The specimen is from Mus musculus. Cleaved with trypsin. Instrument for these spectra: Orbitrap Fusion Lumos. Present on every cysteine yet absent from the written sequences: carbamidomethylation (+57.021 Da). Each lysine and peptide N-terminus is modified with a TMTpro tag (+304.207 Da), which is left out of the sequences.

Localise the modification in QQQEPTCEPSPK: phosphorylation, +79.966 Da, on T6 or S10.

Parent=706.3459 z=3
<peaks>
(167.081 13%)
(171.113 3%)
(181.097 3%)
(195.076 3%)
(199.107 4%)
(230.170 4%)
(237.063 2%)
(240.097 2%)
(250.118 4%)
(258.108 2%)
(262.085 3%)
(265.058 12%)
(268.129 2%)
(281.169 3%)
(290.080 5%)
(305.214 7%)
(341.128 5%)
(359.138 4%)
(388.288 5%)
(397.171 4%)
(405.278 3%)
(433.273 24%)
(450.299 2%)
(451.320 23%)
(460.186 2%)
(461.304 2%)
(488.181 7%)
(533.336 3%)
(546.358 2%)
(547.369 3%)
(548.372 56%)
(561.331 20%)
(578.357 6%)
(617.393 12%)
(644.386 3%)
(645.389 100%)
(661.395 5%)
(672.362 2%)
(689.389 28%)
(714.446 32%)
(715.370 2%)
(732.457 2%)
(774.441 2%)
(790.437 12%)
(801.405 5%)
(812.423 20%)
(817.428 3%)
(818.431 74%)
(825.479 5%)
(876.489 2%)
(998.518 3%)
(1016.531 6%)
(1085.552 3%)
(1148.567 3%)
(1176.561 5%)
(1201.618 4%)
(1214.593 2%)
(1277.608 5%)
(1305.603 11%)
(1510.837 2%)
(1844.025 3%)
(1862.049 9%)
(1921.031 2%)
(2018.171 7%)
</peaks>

The modification is placed on S10, which gives QQQEPTCEPS[Phospho]PK. There is a fit between y4 at 812.423, b6 at 1016.531 and b8 at 1305.603 and S10, and none between y4 at 812.423, b6 at 1016.531 and b8 at 1305.603 and T6.

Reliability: very high
Annotation: {"y1": 451.320, "y2": 548.372, "y3": 715.370, "y4": 812.423, "b1": 433.273, "b2": 561.331, "b3": 689.389, "b4": 818.431, "b6": 1016.531, "b7": 1176.561, "b8": 1305.603, "y3-98": 617.393, "y4-98": 714.446, "y8-98": 1201.618, "b3-17": 672.362, "b4-17": 801.405, "b6-18": 998.518, "a1": 405.278, "a2": 533.336, "a3": 661.395, "a4": 790.437, "a7": 1148.567, "a8": 1277.608, "int. PT-28": 171.113, "int. PT-18": 181.097, "int. PT": 199.107, "int. PS[Phospho]-28": 237.063, "int. QE-18": 240.097, "int. QE": 258.108, "int. TC": 262.085, "int. PS[Phospho]": 265.058, "int. CE": 290.080, "int. PTC-18": 341.128, "int. PTC": 359.138, "int. EPTC": 488.181, "tag ion": 305.214}